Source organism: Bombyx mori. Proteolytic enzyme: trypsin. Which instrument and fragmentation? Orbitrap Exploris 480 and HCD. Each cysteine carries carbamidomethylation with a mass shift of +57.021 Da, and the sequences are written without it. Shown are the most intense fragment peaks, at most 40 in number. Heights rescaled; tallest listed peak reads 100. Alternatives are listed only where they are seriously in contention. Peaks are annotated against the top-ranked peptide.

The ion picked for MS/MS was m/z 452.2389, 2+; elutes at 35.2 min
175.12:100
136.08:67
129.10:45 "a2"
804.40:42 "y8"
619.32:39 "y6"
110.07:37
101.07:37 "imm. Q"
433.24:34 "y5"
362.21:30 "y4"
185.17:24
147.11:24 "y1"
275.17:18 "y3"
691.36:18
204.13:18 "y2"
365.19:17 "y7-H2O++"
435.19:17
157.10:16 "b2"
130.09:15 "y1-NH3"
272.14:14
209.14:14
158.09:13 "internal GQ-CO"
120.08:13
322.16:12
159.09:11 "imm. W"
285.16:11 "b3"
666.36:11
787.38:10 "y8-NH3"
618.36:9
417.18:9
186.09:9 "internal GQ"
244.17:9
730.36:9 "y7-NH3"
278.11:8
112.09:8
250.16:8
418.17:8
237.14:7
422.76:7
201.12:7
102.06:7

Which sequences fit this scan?
VGQWASAGK (near certain)

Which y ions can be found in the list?
y1, y2, y3, y4, y5, y6 and y8.

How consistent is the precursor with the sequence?
Error in ppm: +2.5 (calculated m/z 452.2378).

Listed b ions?
b2 and b3.

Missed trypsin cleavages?
No site was missed.